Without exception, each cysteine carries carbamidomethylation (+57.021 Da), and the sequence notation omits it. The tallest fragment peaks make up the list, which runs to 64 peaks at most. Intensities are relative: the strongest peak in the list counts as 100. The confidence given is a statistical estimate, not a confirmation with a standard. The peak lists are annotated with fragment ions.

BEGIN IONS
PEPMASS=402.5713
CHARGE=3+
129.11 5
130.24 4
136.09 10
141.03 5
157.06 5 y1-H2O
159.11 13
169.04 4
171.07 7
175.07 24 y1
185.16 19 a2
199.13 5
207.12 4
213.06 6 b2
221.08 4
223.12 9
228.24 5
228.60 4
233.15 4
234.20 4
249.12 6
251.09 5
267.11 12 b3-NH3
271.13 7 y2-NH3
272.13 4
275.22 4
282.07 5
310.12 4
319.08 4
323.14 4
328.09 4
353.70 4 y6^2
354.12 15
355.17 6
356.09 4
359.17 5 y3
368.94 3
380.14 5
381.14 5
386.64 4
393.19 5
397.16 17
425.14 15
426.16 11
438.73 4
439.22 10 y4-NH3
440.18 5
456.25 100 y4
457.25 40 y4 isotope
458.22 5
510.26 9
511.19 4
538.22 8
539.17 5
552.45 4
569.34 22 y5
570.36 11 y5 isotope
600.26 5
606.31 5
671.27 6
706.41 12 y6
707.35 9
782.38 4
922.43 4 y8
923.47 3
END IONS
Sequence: VIASEHIPALR, confident
Mods: none; Elemental formula: C54H92N16O15; Calculated mass: 1204.6928 Da; Mass error: -0.6 ppm; Intensity explained: 49%; Cleavages seen: 7 of 10; Source protein: Elongation factor 4 (lepA, Q112D2); Measured neutral mass: 1204.692 Da

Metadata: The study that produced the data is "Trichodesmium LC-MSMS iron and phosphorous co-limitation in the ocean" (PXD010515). This sample is of Trichodesmium erythraeum IMS101 origin. Sample conditions: strain: IMS101. Proteolytic enzyme: trypsin. Instrument used: Orbitrap Fusion. Fragment tolerance: 0.5 m/z.